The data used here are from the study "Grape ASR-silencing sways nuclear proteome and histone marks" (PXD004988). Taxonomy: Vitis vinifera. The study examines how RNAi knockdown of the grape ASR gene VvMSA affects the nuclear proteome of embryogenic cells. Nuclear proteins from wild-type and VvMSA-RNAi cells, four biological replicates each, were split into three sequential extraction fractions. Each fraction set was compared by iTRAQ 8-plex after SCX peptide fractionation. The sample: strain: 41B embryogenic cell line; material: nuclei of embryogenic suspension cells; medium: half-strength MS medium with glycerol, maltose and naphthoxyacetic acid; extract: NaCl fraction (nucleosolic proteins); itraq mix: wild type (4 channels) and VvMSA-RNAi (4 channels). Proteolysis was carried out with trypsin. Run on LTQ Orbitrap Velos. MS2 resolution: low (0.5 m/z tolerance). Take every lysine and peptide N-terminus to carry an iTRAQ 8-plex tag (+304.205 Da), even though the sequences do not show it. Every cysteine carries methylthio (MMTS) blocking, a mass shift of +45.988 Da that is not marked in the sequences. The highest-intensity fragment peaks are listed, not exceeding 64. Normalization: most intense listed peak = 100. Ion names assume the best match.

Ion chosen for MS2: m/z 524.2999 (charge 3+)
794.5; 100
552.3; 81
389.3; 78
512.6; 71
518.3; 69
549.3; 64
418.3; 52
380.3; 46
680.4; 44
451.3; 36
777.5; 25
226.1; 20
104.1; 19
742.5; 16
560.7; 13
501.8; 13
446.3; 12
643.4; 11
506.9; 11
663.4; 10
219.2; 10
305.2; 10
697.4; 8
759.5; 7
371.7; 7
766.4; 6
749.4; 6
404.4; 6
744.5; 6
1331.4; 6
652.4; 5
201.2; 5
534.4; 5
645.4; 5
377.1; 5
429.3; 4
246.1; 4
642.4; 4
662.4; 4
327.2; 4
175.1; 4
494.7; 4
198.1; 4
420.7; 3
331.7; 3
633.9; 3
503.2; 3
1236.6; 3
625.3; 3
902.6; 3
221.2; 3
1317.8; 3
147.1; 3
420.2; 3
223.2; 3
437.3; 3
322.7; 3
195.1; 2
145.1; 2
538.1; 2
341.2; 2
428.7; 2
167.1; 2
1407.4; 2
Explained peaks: y1 (451.3), y1^2 (226.1), y2 (552.3), y4 (777.5), y4^2 (389.3), b1 (418.3), b2 (549.3), b4 (794.5), b7^2 (560.7), y2-H2O (534.4), y3-NH3 (663.4), y4-H2O^2 (380.3), a3 (652.4), y5^2 or b5^2 (446.3), y3 or b3 (680.4), prec-H2O^3 (518.3), imm M (104.1)
Possible peptides:
#1 LMMNPQTK [high]
PTMs: only the fixed ones | Error: -3.4 ppm | Matched intensity: 70% | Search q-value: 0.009 | Order not fixed by the main ion series: M3-N4, P5-Q6